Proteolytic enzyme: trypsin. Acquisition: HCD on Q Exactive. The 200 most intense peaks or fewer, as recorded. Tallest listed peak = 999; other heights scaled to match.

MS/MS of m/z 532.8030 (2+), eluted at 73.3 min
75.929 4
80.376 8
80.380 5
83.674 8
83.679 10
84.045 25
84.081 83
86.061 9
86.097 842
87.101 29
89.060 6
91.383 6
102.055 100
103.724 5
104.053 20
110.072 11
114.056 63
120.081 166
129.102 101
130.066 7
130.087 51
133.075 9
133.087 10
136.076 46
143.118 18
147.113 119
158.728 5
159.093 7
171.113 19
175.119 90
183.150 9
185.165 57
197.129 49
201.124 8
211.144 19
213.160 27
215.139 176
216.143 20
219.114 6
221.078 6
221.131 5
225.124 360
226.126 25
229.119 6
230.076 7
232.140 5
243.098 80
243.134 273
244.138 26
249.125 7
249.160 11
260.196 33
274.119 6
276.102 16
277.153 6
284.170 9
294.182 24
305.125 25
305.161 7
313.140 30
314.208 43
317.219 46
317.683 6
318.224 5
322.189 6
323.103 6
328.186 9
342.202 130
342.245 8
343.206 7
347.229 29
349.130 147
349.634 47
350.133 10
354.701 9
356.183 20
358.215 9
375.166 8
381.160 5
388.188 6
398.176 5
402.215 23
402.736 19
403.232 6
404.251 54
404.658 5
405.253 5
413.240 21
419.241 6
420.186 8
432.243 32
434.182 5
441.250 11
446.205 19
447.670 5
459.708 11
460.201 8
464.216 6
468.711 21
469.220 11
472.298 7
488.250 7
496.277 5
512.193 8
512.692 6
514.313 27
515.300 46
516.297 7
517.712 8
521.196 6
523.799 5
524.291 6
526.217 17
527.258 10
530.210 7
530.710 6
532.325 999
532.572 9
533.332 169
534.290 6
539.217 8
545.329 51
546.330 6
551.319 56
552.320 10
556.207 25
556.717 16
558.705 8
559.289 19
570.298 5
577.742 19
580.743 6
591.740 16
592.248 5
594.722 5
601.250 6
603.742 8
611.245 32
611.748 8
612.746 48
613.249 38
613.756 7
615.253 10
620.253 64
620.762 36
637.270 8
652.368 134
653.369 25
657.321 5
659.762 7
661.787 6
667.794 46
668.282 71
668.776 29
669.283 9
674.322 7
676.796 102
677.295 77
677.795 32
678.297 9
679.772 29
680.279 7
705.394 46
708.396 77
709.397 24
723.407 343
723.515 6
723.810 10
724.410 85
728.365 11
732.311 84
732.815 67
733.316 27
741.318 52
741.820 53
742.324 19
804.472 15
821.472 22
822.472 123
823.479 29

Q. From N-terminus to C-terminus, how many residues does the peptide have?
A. 10 residues.

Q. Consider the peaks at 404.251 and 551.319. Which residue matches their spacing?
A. They sit 147.068 apart, and that matches phenylalanine (F) (residue mass 147.068).

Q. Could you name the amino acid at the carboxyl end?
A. The residue is lysine (K).

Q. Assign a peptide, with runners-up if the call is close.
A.
* (ac)-SLVATFGSIK (confidence 99%)

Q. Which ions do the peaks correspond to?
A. Imm-L/I = 86.097, b2-H2O+ = 225.124, y7+ = 723.407, b2+ = 243.134, a2+ = 215.139, Imm-F = 120.081, y6+ = 652.368, b3+ = 342.202, y8+ = 822.472, y1+ = 147.113, y1-H2O+ = 129.102, a1+ = 102.055, y7+ isotope = 724.410, Imm-K-NH3 = 84.081, internal LV-CO = 185.165, y5+ = 551.319, y4+ = 404.251, y1-NH3+ = 130.087, y7-H2O+ = 705.394, a3+ = 314.208, y2+ = 260.196, Imm-L/I isotope = 87.101, y8+ isotope = 823.479, y3+ = 347.229, internal LV = 213.160, b2+ isotope = 244.138, y6+ isotope = 653.369, b2-H2O+ isotope = 226.126, b4+ = 413.240, a2+ isotope = 216.143, y8-H2O++ = 402.736, internal VA = 171.113, internal VA-CO = 143.118, y5+ isotope = 552.320, internal SI = 201.124, internal TF = 249.125, b3+ isotope = 343.206, y6-H2O++ = 317.683, precursor-NH3++ = 524.291, precursor-H2O++ = 523.799, internal TF-CO = 221.131, b5-H2O+ = 496.277, y4+ isotope = 405.253

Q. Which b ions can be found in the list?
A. b2, b3 and b4.